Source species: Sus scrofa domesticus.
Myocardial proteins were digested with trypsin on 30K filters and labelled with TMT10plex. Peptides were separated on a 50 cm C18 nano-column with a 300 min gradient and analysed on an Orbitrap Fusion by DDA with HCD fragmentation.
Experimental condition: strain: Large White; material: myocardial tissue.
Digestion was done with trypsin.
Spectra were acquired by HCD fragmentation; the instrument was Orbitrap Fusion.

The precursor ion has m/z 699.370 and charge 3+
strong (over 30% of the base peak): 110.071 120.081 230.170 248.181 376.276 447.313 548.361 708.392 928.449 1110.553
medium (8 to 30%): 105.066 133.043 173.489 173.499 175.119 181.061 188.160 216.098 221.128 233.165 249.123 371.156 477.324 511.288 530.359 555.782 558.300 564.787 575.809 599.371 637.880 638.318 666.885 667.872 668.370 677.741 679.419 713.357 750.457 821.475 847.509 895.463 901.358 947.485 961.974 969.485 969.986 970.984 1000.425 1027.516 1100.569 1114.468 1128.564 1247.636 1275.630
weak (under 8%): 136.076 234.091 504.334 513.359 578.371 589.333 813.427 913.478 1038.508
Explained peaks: 376.276 is y1 | 447.313 is y2 | 548.361 is y3 | 708.392 is y4 | 821.475 is y5 | 216.098 is b2 | 558.300 is b5 | 813.427 is b8 | 928.449 is b9 | 1027.516 is b10 | 1128.564 is b11 | 564.787 is b11++ | 1275.630 is b12 | 638.318 is b12++ | 1110.553 is b11-H2O | 555.782 is b11-H2O++ | 1100.569 is a11 | 1247.636 is a12 | 221.128 is int TF-CO | 249.123 is int TF | 371.156 is int PGTD | 120.081 is imm F | 133.043 is imm C(cam) | 230.170 is whole tag
Interpretation: SQSVRPGTDVTFIC(cam)TAK(tmt) - 99%
Mods: carbamidomethylation on C14 and a TMT 6/10/11-plex tag on K17 | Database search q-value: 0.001 | Measured neutral mass: 2095.088 Da | Residues whose order the peaks leave open: S1-Q2, S3-R5, P6-T8